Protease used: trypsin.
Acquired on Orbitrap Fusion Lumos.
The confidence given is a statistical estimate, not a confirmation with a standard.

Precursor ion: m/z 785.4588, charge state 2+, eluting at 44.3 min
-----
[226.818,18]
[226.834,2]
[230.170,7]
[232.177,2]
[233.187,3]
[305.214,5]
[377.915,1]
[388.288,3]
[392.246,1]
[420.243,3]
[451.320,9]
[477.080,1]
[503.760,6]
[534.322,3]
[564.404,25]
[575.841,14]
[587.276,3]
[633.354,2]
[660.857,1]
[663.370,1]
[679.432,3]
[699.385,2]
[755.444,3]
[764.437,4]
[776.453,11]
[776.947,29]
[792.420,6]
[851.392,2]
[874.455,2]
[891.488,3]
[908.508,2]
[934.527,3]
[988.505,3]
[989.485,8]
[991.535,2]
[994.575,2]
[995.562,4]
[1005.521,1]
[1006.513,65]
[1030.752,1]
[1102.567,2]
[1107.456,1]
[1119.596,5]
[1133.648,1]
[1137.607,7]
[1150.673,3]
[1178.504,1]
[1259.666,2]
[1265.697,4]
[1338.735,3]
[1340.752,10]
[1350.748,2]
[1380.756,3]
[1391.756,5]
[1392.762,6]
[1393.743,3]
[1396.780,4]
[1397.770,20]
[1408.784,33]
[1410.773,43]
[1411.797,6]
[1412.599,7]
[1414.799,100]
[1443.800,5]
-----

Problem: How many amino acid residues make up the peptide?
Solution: 8 amino acid residues.

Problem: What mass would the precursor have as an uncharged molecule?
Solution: Result 1568.903 Da; calc: (m/z − 1.00728) × 2.

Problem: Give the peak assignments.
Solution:
m/z 305.214: tag ion
m/z 392.246: a1+
m/z 420.243: b1+
m/z 451.320: y1+
m/z 503.760: b6++
m/z 564.404: y2+
m/z 575.841: y7++
m/z 663.370: b3+
m/z 679.432: y3+
m/z 776.453: precursor-H2O++
m/z 776.947: precursor-NH3++
m/z 792.420: b4+
m/z 874.455: b5-NH3+
m/z 891.488: b5+
m/z 988.505: b6-H2O+
m/z 989.485: b6-NH3+
m/z 994.575: y6+
m/z 1006.513: b6+
m/z 1102.567: b7-NH3+
m/z 1119.596: b7+
m/z 1133.648: y7-NH3+
m/z 1150.673: y7+

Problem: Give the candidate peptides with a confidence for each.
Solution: (tmtpro)-DRSEVDLK(tmtpro)
ID confidence: 0.99

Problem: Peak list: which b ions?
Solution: b1, b3, b4, b5, b6 and b7.

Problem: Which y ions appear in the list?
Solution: y1, y2, y3, y6 and y7.

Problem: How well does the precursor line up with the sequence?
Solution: Theoretical m/z = 785.4582, thus error = +0.7 ppm.

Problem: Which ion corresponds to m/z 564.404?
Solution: m/z 564.404 is y2+: the last 2 residues (LK), charge 1+.